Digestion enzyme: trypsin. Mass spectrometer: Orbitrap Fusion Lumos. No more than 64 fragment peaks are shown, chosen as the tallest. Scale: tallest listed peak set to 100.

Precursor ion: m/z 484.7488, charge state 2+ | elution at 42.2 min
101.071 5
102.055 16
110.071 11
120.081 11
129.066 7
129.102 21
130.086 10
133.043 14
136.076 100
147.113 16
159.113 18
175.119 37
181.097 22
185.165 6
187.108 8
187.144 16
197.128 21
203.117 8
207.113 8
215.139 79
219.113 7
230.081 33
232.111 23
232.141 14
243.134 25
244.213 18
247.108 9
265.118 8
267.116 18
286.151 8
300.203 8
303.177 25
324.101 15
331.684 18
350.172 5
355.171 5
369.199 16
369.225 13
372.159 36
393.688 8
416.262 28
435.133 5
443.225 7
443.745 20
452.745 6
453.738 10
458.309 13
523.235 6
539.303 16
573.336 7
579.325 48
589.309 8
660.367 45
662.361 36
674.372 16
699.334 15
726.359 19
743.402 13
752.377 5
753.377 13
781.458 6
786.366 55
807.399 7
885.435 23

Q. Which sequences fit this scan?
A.
- EIM(ox)YLQR - 99%

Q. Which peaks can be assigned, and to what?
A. 101.071 -> imm(Q); 102.055 -> a1; 136.076 -> imm(Y); 175.119 -> y1; 215.139 -> a2; 243.134 -> b2; 286.151 -> y2-NH3; 303.177 -> y2; 355.171 -> y5-NH3²⁺; 372.159 -> b3-H2O; 416.262 -> y3; 452.745 -> p-CH4SO²⁺; 579.325 -> y4; 662.361 -> y5-CH4SO; 726.359 -> y5
Probably co-isolated: LEYC(cam)VSC(cam)GIHGR, 3+, precursor 484.22. Ions: 232.141 -> y2; 369.199 -> y3; 539.303 -> y5; 699.334 -> y6; 786.366 -> y7; 885.435 -> y8